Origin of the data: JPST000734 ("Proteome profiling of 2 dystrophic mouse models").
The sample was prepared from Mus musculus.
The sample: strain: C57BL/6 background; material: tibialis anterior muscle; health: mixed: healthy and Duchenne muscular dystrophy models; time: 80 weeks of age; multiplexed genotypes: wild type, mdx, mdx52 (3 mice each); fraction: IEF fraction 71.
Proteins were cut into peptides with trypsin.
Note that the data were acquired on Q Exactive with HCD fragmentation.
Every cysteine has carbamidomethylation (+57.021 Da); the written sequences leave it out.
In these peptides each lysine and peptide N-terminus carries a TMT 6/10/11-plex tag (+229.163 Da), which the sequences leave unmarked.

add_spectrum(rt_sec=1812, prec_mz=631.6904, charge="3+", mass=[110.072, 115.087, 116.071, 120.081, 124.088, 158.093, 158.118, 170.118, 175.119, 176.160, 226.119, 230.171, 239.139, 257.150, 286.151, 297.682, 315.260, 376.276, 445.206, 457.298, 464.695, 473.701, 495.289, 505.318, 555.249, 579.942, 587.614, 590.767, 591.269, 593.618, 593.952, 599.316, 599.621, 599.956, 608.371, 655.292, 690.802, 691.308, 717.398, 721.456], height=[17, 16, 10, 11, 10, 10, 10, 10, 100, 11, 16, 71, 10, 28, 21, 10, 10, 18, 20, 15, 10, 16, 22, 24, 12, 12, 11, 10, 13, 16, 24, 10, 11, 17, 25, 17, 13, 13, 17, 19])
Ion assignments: y1 +K at 376.276, y2 +E at 505.318, y4 +PD at 717.398, b2 +HQ at 495.289, b3 +L at 608.371, b4 +L at 721.456, b2-H2O++ at 239.139, imm H at 110.072, intact tag at 230.171
ID: HQLLPQETPDEK (very high)
PTMs: only the fixed ones
Species: Mus musculus